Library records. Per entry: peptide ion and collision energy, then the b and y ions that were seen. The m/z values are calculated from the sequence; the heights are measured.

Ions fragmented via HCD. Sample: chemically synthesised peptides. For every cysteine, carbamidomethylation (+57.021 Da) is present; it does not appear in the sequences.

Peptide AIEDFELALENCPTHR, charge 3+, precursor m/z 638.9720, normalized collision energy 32
175.119	429	y1
185.128	999	b2
312.178	126	y2
314.171	209	b3
392.680	55	y6^2
413.226	47	y3
429.198	76	b4
457.201	76	y7^2
510.278	748	y4
513.743	175	y8^2
549.261	273	y9^2
576.266	163	b5
605.803	221	y10^2
670.309	492	y5
670.325	492	y11^2
705.309	222	b6
743.859	168	y12^2
784.352	662	y6
801.372	178	y13^2
818.393	58	b7
865.894	307	y14^2
889.430	22	b8
913.394	986	y7
1026.479	827	y8
1097.516	845	y9
1210.600	307	y10
1339.642	83	y11

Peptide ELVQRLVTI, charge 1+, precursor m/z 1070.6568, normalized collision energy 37
233.150	87	y2
243.134	999	b2
342.202	364	b3
470.261	132	b4
601.403	196	y5
626.362	777	b5
729.462	113	y6
739.446	170	b6
828.530	214	y7
838.515	156	b7
939.562	338	b8
941.614	323	y8

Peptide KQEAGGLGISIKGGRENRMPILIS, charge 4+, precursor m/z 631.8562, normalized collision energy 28
106.050	228	y1
219.134	166	y2
257.161	54	b2
514.262	98	b5
571.283	85	b6
614.352	999	y17^3
671.867	209	y12^2
684.367	75	b7
731.736	67	b21^3
735.914	248	y13^2
741.389	217	b8
756.755	89	y22^3
769.430	143	b22^3
792.456	130	y14^2
835.972	299	y15^2
854.473	110	b9
921.025	290	y17^2

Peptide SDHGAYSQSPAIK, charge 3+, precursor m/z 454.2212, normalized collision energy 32
147.113	376	y1
203.066	20	b2
214.647	261	y4^2
258.163	27	y5^2
260.197	441	y2
316.127	30	b6^2
331.234	246	y3
340.125	236	b3
359.643	107	b7^2
397.147	388	b4
428.287	999	y4
468.184	907	b5
515.319	955	y5
631.247	555	b6
643.377	185	y6
718.279	165	b7
730.409	155	y7
846.338	76	b8

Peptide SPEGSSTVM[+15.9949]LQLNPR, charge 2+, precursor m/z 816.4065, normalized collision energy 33
175.119	530	y1
185.092	984	b2
272.172	999	y2
314.135	494	b3
371.156	434	b4
386.215	475	y3
458.188	292	b5
499.299	459	y4
627.357	476	y5
724.364	94	y13^2
740.441	514	y6
745.336	123	b8
772.891	203	y14^2
887.477	506	y7
986.545	350	y8
1087.593	288	y9
1174.625	291	y10
1261.657	173	y11
1318.678	246	y12

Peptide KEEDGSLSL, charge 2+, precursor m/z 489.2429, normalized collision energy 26
132.102	999	y1
219.134	904	y2
387.187	36	b3
423.696	82	b8^2
502.214	75	b4
559.236	44	b5
646.268	221	b6
759.352	796	b7
846.384	979	b8

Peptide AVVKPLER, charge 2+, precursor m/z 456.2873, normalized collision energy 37
171.113	301	b2
175.119	225	y1
257.653	55	y4^2
270.181	10	b3
304.162	19	y2
321.700	56	y5^2
371.235	12	y6^2
417.246	34	y3
420.769	9	y7^2
495.329	3	b5
514.298	999	y4
642.393	318	y5
741.462	382	y6
840.530	16	y7